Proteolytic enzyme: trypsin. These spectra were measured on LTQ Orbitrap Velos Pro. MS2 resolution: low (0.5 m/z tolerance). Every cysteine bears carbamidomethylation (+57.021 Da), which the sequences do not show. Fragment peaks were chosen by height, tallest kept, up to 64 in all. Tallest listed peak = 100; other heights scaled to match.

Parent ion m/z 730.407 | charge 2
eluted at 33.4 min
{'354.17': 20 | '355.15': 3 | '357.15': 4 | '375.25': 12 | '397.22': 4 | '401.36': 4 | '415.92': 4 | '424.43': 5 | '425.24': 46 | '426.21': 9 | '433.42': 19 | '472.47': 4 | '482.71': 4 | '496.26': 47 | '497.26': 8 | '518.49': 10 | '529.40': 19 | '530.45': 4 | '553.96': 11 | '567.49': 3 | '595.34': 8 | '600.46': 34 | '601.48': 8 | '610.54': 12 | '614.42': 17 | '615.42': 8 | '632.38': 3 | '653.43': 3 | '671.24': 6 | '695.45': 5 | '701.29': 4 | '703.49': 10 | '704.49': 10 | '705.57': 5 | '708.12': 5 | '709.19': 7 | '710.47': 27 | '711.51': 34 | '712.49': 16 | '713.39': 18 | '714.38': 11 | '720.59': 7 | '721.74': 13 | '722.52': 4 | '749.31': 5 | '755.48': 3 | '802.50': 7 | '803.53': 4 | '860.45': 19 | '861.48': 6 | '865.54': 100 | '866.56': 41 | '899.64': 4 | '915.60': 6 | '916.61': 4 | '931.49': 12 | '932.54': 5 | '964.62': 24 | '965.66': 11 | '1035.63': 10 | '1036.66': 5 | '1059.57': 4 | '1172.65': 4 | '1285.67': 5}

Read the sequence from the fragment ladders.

The precursor has m/z 730.407 and charge 2+, which gives a neutral mass of 1458.799 Da.

y series (read from the C-terminus; start 19.018, water plus a proton):
y? 401.36: +382.34 = residues not identified by this step
y? 472.47: +71.11 = A
y? 529.40: +56.93 = G
y? 600.46: +71.06 = A
y? 865.54: +265.08 = a gap (could be H + K/Q, in either order)
y? 964.62: +99.08 = V
y? 1035.63: +71.01 = A
Step from the final y ion to the whole peptide (MH+): 424.18 = residues not identified by this step

b-ion series, N-terminus onward, starting at 1.007 (a proton):
b? 354.17: +353.16 = residues not identified by this step
b? 425.24: +71.07 = A
b? 496.26: +71.02 = A
b? 595.34: +99.08 = V
b? 860.45: +265.11 = a gap (could be H + K/Q, in either order)
b? 931.49: +71.04 = A
b? 1059.57: +128.08 = a gap (could be K/Q, or A + G, in either order)
b? 1172.65: +113.08 = L/I
b? 1285.67: +113.02 = L/I
Step from the last b ion to MH+ less water: 156.13 = R

These singly charged ions give only part of the sequence: <gap 353.16>AAV<gap 265.11>AGALLR. Each L may be isoleucine.

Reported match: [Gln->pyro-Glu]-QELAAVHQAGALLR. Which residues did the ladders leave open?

353.16 Da is [Gln->pyro-Glu]-QEL, whose residues add up to 353.159.
265.11 Da is HQ, whose residues add up to 265.117.
Calculated mass 1458.794 Da; observed 1458.799 Da.

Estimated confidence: 99%
Matched peaks: b3 = 354.17; b3+i = 355.15; a4 = 397.22; y3 = 401.36; b4 = 425.24; b4+i = 426.21; y8(2+) = 433.42; y4 = 472.47; b5 = 496.26; b5+i = 497.26; y10(2+) = 518.49; y5 = 529.40; y5+i = 530.45; y11(2+) = 553.96; a6 = 567.49; b6 = 595.34; y6 = 600.46; y6+i = 601.48; y12(2+) = 610.54; y7-H2O = 710.47; precursor-H2O(2+) = 721.74; b8 = 860.45; b8+i = 861.48; y8 = 865.54; y8+i = 866.56; b9 = 931.49; b9+i = 932.54; y9 = 964.62; y9+i = 965.66; y10 = 1035.63; y10+i = 1036.66; b11 = 1059.57; b12 = 1172.65; b13 = 1285.67